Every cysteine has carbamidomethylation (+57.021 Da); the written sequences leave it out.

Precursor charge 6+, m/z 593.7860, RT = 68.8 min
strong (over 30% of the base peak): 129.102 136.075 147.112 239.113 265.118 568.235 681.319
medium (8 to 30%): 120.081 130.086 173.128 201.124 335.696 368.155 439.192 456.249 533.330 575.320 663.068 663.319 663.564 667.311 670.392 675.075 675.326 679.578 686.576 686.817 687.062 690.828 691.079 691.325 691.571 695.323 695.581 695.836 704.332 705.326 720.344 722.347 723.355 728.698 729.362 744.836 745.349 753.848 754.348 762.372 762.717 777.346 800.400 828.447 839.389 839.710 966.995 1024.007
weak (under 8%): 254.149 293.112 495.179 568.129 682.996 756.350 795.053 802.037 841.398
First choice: THEAEIVEGENHTYCIRFVPAEM[+15.9949]GTHTVSVK
Est. probability: 90%
Formula: C153H237N43O51S2 | Calculated mass: 3556.6715 Da | Mass error: +0.2 ppm | Bonds covered: 8 of 30 | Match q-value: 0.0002 | Precursor neutral mass: 3556.672 Da
Fragment matches: y1 (147.11); y5 (533.33); y6 (670.39); y6 2+ (335.70); b2 (239.11); b3 (368.16); b4 (439.19); b5 (568.24); b6 (681.32); y1-H2O (129.10); y1-NH3 (130.09); b7-H2O (762.37); TV-CO internal (173.13); TV internal (201.12); TY internal (265.12); immonium F (120.08); immonium Y (136.08)

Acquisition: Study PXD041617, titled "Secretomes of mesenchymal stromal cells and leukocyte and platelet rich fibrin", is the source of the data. In terms of species, the sample is from Homo sapiens. Sample conditions: material: L-PRF conditioned medium; extract: conditioned medium, 3 kDa ultrafiltration. Proteins were subjected to digestion with trypsin. Acquisition details: instrument LTQ Orbitrap Elite, fragmentation HCD.